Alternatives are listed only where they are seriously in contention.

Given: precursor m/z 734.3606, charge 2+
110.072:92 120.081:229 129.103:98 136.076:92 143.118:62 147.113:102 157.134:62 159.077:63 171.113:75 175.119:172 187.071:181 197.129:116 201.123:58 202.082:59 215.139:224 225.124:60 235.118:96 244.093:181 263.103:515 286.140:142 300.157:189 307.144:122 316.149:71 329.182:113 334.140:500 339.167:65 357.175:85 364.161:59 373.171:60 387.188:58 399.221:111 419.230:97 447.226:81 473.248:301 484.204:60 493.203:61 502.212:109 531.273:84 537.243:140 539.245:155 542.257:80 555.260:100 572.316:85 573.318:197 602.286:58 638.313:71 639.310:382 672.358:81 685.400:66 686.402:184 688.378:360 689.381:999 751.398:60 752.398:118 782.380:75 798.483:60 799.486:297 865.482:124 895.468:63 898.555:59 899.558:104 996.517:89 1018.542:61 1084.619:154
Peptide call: ELNSELLNTFC(cam)K
Probability correct: 85%
Other candidates: something else (15%)
Molecular formula: C63H102N16O22S | Matched intensity: 16% | Cleavages seen: 6 of 11 | Species: Spodoptera frugiperda | Specificity: one end was not made by the enzyme | Stretches of unproven order: E1-N3, S4-E5, L7-N8, T9-F10
Ions assigned:
| m/z | ion |
|---|---|
| 120.081 | imm F |
| 129.103 | y1-H2O |
| 147.113 | y1 |
| 215.139 | a2 |
| 225.124 | b2-H2O |
| 307.144 | y2 |
| 329.182 | a3 |
| 339.167 | b3-H2O |
| 357.175 | b3 |
| 537.243 | y4-H2O |
| 555.260 | y4 |
| 782.380 | y6 |
| 895.468 | y7 |

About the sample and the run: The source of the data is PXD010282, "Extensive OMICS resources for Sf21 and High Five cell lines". The study's record names Spodoptera frugiperda and Trichoplusia ni. Enzyme used for proteolysis: trypsin. Note that fragments of known charge are reported as if singly charged.